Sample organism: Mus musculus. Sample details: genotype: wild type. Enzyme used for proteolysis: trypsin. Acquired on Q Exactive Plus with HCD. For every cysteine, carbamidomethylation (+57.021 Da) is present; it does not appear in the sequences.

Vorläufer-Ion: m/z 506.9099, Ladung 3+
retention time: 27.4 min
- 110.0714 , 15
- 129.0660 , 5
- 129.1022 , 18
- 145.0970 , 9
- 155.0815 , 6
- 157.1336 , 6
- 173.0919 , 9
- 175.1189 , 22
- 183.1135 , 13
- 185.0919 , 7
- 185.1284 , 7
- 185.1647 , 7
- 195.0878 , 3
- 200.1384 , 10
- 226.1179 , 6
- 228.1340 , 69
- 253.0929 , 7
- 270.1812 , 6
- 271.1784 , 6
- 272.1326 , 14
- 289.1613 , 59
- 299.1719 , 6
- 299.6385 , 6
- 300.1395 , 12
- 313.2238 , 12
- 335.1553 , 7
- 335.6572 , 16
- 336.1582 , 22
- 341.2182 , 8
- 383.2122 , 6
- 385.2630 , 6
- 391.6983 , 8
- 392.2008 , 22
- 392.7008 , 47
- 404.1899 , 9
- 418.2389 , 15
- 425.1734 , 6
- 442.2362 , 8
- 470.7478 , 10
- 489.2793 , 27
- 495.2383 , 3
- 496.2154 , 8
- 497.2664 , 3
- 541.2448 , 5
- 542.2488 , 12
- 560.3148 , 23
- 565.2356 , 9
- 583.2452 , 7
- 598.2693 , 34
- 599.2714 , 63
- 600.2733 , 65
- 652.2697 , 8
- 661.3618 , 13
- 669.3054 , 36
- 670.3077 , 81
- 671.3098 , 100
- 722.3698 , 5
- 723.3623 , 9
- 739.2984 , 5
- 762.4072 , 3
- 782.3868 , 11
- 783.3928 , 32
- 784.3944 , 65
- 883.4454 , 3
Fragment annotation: 175.1189: y1; 418.2389: y4; 489.2793: y5; 560.3148: y6; 661.3618: y7; 762.4072: y8; 253.0929: b2; 425.1734: b4; 496.2154: b5; 583.2452: b6; 565.2356: b6-18; 652.2697: b7-18; 739.2984: b8-18; 110.0714: imm. H
Best hit: HDATASSSTTAAATAR
How sure: almost certain, 99%
PTMs: none; Formula: C59H99N21O26; Calculated monoisotopic mass: 1517.7070 Da; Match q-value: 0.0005; Order not fixed by the main ion series: H1-D2, A3-T4, A13-A15